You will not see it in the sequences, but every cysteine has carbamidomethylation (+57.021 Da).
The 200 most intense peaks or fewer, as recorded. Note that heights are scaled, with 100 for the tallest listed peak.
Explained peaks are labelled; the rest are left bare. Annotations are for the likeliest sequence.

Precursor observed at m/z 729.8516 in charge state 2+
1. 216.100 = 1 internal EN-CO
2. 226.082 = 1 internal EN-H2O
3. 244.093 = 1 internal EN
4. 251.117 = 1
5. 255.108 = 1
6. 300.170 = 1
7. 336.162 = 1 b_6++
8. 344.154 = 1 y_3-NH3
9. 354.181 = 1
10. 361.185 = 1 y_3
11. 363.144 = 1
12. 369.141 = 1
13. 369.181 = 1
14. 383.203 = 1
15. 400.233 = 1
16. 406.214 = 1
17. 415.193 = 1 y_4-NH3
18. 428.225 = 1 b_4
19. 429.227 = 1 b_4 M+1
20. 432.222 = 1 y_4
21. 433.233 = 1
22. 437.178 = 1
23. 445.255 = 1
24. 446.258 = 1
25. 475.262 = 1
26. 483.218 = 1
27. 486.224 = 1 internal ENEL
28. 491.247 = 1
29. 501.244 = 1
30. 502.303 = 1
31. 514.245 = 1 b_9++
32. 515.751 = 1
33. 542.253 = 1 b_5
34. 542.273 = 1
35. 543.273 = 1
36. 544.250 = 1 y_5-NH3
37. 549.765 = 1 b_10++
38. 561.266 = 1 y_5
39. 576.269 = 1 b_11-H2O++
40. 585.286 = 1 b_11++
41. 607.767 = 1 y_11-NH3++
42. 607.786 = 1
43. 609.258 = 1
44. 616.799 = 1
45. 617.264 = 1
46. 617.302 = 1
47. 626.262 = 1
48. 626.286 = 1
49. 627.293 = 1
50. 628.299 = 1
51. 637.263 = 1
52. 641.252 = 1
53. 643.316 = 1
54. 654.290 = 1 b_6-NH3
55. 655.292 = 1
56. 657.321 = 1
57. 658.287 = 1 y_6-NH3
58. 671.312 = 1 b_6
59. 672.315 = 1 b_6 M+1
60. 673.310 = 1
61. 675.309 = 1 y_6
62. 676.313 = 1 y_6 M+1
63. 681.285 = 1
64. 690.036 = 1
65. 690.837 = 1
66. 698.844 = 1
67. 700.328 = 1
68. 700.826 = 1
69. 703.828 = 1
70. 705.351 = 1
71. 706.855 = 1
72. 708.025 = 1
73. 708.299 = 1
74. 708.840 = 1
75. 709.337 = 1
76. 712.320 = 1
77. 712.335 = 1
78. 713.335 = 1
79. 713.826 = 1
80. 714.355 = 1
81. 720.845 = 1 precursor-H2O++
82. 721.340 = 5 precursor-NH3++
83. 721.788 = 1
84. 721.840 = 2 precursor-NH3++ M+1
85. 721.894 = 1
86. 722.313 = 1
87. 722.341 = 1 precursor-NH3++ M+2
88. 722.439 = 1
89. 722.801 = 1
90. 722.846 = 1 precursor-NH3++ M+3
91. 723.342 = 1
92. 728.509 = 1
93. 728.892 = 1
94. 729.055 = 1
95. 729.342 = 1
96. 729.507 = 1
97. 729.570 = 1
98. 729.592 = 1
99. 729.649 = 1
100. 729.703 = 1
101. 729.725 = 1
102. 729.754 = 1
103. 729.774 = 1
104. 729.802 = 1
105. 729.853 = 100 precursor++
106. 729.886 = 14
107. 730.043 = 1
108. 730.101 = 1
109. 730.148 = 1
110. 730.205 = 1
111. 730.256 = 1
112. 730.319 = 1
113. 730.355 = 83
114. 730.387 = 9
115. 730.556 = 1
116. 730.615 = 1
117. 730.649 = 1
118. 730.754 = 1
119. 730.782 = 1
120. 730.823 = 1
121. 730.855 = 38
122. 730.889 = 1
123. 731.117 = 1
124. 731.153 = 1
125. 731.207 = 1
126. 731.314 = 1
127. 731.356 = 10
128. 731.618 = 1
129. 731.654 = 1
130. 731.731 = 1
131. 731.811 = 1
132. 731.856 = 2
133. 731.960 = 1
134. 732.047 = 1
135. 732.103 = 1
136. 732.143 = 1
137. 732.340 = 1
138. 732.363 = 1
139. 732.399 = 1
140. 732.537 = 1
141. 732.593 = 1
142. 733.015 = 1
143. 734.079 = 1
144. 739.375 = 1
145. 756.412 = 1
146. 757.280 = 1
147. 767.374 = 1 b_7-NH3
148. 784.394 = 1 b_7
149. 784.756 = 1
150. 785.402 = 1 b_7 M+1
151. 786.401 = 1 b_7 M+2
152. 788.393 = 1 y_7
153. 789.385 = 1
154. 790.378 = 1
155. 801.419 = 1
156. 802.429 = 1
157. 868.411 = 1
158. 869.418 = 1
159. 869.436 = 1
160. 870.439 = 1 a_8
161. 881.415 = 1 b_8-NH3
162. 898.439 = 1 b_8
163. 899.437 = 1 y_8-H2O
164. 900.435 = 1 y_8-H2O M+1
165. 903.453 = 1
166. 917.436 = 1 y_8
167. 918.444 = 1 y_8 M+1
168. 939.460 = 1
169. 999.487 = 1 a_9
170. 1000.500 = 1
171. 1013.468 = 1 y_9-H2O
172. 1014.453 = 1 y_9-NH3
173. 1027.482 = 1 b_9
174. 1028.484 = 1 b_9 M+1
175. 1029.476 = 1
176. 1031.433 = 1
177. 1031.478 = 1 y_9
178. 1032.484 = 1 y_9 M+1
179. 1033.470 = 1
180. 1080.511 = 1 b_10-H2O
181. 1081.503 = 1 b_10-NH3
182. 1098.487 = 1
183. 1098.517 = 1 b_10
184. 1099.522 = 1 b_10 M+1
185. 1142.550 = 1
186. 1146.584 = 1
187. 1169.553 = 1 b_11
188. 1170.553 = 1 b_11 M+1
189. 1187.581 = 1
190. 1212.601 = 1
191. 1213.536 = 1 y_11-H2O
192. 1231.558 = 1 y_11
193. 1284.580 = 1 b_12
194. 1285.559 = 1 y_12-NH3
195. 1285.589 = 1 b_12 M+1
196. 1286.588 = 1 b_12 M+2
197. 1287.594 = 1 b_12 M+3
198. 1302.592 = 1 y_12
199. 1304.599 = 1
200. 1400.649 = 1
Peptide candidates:
* [Formyl]-KAAENELNEAADR [75%]
* K[Formyl]AAENELNEAADR [15%]
Same sequence; the site is what is uncertain.
Precursor neutral mass: 1457.689 Da

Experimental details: Taxon: Adineta vaga. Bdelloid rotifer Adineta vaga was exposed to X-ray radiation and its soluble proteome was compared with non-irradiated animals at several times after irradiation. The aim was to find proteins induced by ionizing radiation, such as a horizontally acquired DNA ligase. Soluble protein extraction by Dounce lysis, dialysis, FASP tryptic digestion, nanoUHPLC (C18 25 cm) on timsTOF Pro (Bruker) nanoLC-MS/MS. Conditions of this sample: material: whole animal soluble protein extract. Protein digestion was performed with trypsin. Mass spectrometer: timsTOF Pro.